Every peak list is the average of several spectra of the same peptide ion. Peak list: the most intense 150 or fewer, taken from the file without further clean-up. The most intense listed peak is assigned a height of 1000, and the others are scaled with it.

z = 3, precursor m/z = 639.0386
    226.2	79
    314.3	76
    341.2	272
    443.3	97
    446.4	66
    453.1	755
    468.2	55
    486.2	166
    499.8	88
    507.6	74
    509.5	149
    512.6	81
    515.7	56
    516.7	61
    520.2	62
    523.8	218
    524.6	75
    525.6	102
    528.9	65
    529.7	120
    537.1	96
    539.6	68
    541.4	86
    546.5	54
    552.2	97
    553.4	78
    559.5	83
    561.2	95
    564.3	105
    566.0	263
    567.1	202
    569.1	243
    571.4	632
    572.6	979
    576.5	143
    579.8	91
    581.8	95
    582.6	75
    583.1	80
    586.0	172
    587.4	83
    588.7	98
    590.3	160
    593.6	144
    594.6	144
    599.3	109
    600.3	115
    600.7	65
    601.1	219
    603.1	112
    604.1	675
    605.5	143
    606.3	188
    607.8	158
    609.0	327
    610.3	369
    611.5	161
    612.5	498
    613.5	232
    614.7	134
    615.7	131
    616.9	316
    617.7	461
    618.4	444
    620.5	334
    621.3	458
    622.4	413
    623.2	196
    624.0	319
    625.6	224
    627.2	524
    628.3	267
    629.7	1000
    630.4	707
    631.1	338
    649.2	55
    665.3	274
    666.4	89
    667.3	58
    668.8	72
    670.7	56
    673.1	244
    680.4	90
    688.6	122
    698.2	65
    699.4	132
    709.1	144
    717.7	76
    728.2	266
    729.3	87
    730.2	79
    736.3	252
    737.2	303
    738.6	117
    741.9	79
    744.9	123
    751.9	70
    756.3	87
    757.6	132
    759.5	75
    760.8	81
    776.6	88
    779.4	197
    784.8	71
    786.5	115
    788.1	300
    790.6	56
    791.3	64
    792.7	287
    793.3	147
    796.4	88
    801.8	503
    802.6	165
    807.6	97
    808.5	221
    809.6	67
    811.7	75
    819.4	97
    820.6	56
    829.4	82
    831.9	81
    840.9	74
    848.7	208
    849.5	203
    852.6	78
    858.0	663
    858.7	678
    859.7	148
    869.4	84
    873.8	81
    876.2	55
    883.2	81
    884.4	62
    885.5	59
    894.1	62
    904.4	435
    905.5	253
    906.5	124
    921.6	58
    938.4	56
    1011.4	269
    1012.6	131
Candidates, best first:
* SLLEQKPSKPAAPQVPPK, probability 0.99
Modifications: none
Calculated mass: 1914.0938 Da
Backbone bonds with an ion: 13 of 17
From protein: CD2-associated protein (Cd2ap, F1LRS8)
Position in protein: 373-390
Organism: Rattus norvegicus
Interpreted peaks:
226.2,y2-H2O
314.3,b3
341.2,y3
443.3,b4
453.1,y9^2
571.4,b5
572.6,y16^3
609.0,y12^2
610.3,y17^3
665.3,y6
666.4,y6 13C
673.1,y13^2
699.4,b6
736.3,y7
737.2,y14^2
738.6,b14^2
788.1,b15^2
796.4,b7
801.8,y15^2
807.6,y8
858.0,y16^2
904.4,y9
905.5,y9 13C

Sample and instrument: The analysed material came from Rattus norvegicus. Precursors were fragmented using CID. Fragment masses are of low resolution, good to about 0.5 m/z.